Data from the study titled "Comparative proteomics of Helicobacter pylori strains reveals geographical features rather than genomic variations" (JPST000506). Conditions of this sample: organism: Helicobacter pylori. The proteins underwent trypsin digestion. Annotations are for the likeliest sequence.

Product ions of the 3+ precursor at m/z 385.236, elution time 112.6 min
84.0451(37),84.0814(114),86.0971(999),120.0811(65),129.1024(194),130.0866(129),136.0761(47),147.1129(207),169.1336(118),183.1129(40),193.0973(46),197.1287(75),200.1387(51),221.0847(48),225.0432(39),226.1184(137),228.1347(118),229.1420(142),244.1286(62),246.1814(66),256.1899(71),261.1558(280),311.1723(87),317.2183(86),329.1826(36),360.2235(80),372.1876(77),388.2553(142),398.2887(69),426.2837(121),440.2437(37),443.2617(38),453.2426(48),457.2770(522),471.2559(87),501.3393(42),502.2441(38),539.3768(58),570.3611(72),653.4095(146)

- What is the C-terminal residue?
  It is lysine (K).

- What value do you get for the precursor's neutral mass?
  The m/z less the proton mass (1.00728), all multiplied by 3, is 1152.686 Da.

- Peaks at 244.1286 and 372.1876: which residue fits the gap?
  The distance between the peaks is 128.0590, which fits the residue mass of glutamine (Q), 128.0586.

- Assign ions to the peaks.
  y1 +K 147.1129
y2 +N 261.1558
y3 +V 360.2235
y4 +P 457.2770
y4++ 229.1420
y5 +L 570.3611
b3 +GSV 244.1286
b4 +Q 372.1876
b5 +V 471.2559
y1-H2O 129.1024
y1-NH3 130.0866
b3-H2O 226.1184
b5-H2O 453.2426
a5 443.2617
internal-PV-CO 169.1336
internal-PV 197.1287
internal-VQ-CO 200.1387
internal-VQ 228.1347
internal-PVN 311.1723
immonium Q-NH3 84.0451
immonium K-NH3 84.0814
immonium L/I 86.0971

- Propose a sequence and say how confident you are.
    GSVQVLLPVNK	99%
Likely interfering peptide: LRGVLNIAAVK/3 at m/z 385.25, with y2 246.1814, y3 317.2183, y4 388.2553, b4 426.2837, y5 501.3393, b6 653.4095